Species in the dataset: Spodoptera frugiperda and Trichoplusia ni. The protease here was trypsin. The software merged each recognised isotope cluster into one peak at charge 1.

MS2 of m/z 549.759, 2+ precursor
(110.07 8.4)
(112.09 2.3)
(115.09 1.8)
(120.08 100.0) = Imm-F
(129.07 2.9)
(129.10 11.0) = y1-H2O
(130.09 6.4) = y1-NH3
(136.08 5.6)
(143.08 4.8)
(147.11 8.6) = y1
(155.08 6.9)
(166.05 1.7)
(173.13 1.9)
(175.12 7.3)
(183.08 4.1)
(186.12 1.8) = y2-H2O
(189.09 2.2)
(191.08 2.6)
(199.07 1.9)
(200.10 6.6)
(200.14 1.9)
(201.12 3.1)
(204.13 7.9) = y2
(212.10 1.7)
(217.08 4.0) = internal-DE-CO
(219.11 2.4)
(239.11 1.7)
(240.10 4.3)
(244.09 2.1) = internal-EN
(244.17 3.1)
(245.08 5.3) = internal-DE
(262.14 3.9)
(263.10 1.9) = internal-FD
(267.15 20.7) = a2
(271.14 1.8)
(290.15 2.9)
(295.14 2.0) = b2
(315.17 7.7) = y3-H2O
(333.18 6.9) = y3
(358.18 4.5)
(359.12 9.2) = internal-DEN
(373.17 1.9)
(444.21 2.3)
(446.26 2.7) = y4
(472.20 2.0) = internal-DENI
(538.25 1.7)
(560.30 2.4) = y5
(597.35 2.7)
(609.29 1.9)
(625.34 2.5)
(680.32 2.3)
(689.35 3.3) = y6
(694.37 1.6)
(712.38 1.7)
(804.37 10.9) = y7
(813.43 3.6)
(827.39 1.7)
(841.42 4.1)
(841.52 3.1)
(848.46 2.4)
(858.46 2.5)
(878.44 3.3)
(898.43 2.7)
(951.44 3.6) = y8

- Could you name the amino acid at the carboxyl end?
  K, that is, lysine.

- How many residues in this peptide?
  Residue count: 9.

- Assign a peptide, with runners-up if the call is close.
  FFDENIEGK - 99%

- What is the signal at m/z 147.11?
  The peak at m/z 147.11 belongs to y1, i.e. the last residue (K), charge 1+.

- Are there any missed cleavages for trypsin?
  Missed sites: 0.

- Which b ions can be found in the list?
  b2.

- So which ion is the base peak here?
  The peak at m/z 120.08 is the ion Imm-F, which here means the immonium ion of phenylalanine.